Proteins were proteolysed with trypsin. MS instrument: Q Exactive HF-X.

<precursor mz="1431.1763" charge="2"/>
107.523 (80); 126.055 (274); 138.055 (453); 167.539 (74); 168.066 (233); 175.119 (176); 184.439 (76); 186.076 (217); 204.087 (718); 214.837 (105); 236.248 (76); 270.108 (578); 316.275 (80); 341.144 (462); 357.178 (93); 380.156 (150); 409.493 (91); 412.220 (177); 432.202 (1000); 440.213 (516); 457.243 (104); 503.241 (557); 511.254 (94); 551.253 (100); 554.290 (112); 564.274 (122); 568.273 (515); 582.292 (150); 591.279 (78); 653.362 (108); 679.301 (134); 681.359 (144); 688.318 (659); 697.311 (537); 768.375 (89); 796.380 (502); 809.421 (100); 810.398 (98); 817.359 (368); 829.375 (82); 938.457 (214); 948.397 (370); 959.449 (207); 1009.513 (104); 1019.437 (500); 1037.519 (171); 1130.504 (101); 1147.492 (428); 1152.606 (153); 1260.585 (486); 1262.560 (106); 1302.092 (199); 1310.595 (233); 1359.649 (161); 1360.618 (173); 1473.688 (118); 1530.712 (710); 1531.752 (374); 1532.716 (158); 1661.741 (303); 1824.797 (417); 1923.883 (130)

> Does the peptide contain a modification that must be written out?
Yes. Mods: carbamidomethylation on C26.

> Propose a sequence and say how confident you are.
  AGIPGDAVQEVYMGNVLQAMEGQAPC[Carbamidomethyl]R, probability 0.99

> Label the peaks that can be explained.
175.119 [y1], 270.108 [int(PGD)], 341.144 [int(PGDA)], 357.178 [int(VQE)], 432.202 [y3], 440.213 [int(PGDAV)], 503.241 [y4], 511.254 [b6], 554.290 [a7], 564.274 [b7-H2O], 568.273 [int(PGDAVQ)], 582.292 [b7], 653.362 [a8], 681.359 [b8], 688.318 [y6], 809.421 [b9], 817.359 [y7], 938.457 [b10], 948.397 [y8], 1019.437 [y9], 1037.519 [b11], 1147.492 [y10], 1260.585 [y11], 1302.092 [y24-NH3²⁺], 1310.595 [y24²⁺], 1359.649 [y12], 1473.688 [y13], 1530.712 [y14], 1661.741 [y15], 1824.797 [y16], 1923.883 [y17]

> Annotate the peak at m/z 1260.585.
m/z 1260.585, ion y11, the last 11 residues (LQAMEGQAPCR), charge 1+.

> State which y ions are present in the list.
y1, y3, y4, y6, y7, y8, y9, y10, y11, y12, y13, y14, y15, y16, y17 and y24.

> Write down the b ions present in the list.
b6, b7, b8, b9, b10 and b11.

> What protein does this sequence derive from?
acetyl-CoA C-acetyltransferase (DPMN_055698, A0A9D4CQF0, Dreissena polymorpha), residues 68 to 94.